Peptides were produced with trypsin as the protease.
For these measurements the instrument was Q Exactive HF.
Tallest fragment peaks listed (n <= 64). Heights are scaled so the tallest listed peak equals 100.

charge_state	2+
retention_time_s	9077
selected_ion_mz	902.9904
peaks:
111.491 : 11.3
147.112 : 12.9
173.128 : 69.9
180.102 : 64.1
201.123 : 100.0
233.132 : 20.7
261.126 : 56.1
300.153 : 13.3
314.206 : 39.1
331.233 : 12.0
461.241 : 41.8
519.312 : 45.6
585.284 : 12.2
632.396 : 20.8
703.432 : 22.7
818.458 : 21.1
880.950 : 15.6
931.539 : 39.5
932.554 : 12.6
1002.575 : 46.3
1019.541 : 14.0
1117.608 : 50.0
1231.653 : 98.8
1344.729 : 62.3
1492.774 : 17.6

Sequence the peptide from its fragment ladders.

The precursor at m/z 902.9904 with charge 2+ has a neutral mass of 1803.966 Da.

For the y series, read from the C-terminus and start from water plus a proton (19.018):
y1 147.112: +128.094 = K
y3 331.233: +184.121 = maybe A + L/I; order not shown
y5 519.312: +188.079 = maybe G + M, or S + T; order not shown
y6 632.396: +113.084 = L/I
y7 703.432: +71.036 = A
y8 818.458: +115.026 = D
y9 931.539: +113.081 = L/I
y10 1002.575: +71.036 = A
y11 1117.608: +115.033 = D
y12 1231.653: +114.045 = N
y13 1344.729: +113.076 = L/I
Last y ion to MH+: 460.24 = unidentified residues

b ions in order from the N-terminus, measured from a proton (1.007):
b2 201.123: +200.116 = maybe L/I + S, or T + V; order not shown
b3 314.206: +113.083 = L/I
b4 461.241: +147.035 = M(+15.99)

Partial sequence: <gap 200.116>LM[Oxidation]LNDALDAL<gap 188.079><gap 184.121>K. I and L are not distinguished.

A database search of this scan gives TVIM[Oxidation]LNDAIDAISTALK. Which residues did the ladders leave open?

200.116 = TV (calculated 200.116)
188.079 = ST (calculated 188.080)
184.121 = AL (calculated 184.121)
Its calculated mass is 1803.965 Da, and the precursor gives 1803.966.

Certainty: 0.99
Ions assigned: {"147.112": "y1+", "173.128": "a2+", "201.123": "b2+", "233.132": "internal-IM[Oxidation]-CO", "261.126": "internal-IM[Oxidation]", "300.153": "internal-DAI", "314.206": "b3+", "331.233": "y3+", "461.241": "b4+", "519.312": "y5+", "632.396": "y6+", "703.432": "y7+", "818.458": "y8+", "931.539": "y9+", "1002.575": "y10+", "1117.608": "y11+", "1231.653": "y12+", "1344.729": "y13+"}